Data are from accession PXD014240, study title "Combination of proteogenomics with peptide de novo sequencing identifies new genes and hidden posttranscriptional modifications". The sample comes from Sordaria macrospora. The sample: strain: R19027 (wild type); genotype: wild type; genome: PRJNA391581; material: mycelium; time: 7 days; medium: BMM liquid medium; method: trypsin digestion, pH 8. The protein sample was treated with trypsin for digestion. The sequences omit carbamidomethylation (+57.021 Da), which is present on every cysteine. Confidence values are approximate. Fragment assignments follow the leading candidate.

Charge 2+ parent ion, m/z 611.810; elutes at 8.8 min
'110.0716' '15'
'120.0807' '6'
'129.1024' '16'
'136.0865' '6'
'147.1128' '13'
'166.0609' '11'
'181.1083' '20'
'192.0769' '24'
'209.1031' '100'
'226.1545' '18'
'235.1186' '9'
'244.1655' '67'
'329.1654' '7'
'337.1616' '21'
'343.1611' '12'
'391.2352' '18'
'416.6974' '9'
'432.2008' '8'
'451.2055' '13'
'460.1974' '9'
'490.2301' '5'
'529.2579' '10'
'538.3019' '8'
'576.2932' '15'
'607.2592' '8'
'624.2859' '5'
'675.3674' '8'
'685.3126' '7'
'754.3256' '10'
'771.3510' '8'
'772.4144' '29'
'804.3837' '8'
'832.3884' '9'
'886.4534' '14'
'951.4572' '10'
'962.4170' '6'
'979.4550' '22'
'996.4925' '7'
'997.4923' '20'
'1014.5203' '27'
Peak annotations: 209.1031 -> b2; 244.1655 -> y2; 772.4144 -> y6; 1014.5203 -> y8; 979.4550 -> b8; 337.1616 -> b3; 181.1083 -> a2; 997.4923 -> y8-NH3; 226.1545 -> y2-H2O; 391.2352 -> y3; 129.1024 -> y1-H2O; 110.0716 -> imm(H); 576.2932 -> y9(2+); 886.4534 -> y7; 451.2055 -> b4; 147.1128 -> y1; 343.1611 -> b6(2+); 529.2579 -> internal PHFF; 951.4572 -> a8; 832.3884 -> b7; 416.6974 -> b7(2+); 235.1186 -> internal PH; 675.3674 -> y5; 432.2008 -> internal HFF; 538.3019 -> y4; 685.3126 -> b6; 962.4170 -> b8-NH3; 120.0807 -> imm(F); 490.2301 -> b8(2+)
First choice: AHQNPHFFPK [0.99]
PTMs: none
Chemical formula: C58H79N17O13
Monoisotopic mass: 1221.6043 Da
Explained intensity: 84%
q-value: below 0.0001
From protein: Carbonic anhydrase (cas1, C1L335)
Residues: 22-31
Taxon: Sordaria macrospora
Precursor neutral mass: 1221.605 Da
Order not fixed by the main ion series: none